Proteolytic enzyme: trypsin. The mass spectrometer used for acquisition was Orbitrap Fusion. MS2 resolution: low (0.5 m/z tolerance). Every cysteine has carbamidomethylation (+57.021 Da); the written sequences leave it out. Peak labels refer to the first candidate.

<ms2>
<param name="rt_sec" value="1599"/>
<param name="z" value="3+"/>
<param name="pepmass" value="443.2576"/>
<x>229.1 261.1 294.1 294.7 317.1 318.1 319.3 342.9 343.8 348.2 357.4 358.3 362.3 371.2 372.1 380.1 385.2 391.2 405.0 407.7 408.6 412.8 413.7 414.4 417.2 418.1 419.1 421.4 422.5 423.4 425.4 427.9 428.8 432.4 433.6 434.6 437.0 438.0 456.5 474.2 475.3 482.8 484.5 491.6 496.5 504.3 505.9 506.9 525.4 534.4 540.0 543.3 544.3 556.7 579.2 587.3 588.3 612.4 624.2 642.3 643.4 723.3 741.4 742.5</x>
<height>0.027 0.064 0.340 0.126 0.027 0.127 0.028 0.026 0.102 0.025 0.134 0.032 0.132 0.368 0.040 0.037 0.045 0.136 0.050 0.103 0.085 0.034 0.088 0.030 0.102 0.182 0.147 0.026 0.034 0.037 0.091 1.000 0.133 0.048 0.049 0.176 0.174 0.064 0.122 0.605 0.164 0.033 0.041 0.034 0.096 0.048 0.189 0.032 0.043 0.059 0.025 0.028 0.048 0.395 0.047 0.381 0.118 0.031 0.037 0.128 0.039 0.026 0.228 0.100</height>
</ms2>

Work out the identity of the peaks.
- 261.1: y3+
- 318.1: y4+
- 417.2: y5+
- 474.2: y6+
- 587.3: y7+
- 294.1: y7++
- 343.8: y8++
- 543.3: b5+
- 642.3: b6+
- 741.4: b7+
- 371.2: b7++
- 427.9: b8++
- 456.5: b9++
- 505.9: b10++
- 534.4: b11++
- 723.3: b7-H2O+
- 362.3: b7-H2O++
- 475.3: y6+ M+1
- 588.3: y7+ M+1
- 643.4: b6+ M+1
- 742.5: b7+ M+1

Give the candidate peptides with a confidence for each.
1. EKGIDVVIGVGGGK 0.99

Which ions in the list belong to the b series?
b5, b6, b7, b8, b9, b10 and b11.

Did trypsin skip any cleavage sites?
No cut occurred after K2, so the count is 1.

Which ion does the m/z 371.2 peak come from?
The peak at m/z 371.2 is b7++: the first 7 residues (EKGIDVV), charge 2+.

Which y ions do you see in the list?
y3, y4, y5, y6, y7 and y8.